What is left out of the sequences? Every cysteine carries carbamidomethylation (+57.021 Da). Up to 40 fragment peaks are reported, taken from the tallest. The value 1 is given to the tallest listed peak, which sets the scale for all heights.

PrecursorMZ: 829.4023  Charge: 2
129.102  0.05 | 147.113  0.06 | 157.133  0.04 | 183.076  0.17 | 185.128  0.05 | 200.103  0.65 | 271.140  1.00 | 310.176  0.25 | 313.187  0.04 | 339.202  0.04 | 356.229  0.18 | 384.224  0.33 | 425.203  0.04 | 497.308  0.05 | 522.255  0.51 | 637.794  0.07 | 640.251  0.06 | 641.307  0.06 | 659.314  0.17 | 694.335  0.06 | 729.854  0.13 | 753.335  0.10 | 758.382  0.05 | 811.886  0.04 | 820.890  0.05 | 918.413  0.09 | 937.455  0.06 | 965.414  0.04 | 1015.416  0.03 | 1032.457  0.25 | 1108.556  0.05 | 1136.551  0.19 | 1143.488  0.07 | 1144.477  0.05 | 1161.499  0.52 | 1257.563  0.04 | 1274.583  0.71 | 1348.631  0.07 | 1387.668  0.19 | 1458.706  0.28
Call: AQAIIENCVHPDYK
Posterior probability: 99%
Other contenders: none in contention
Modifications: only the fixed ones; Calculated monoisotopic mass: 1656.7930 Da; Share of listed intensity explained: 95%; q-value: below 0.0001
Peak annotations: 271.140 is b3, 1274.583 is y10, 200.103 is b2, 1161.499 is y9, 522.255 is y4, 384.224 is b4, 1458.706 is y12, 1032.457 is y8, 310.176 is y2, 1136.551 is b10, 1387.668 is y11, 356.229 is a4, 183.076 is b2-17, 659.314 is y5, 729.854 is y12^2, 918.413 is y7, 1348.631 is b12, 637.794 is y10^2, 1143.488 is y9-18, 641.307 is y5-18, 694.335 is y11^2, 147.113 is y1, 1108.556 is a10, 758.382 is y6, 185.128 is int AI, 1144.477 is y9-17, 129.102 is y1-18, 497.308 is b5, 820.890 is prec-17^2, 157.133 is int AI-28, 425.203 is y3, 313.187 is int QAI, 1257.563 is y10-17

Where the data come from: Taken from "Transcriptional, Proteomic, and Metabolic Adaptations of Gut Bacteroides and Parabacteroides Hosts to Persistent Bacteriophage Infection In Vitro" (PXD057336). Proteins were digested with trypsin. Instrument used: Orbitrap Exploris 480. Fragmentation used: HCD.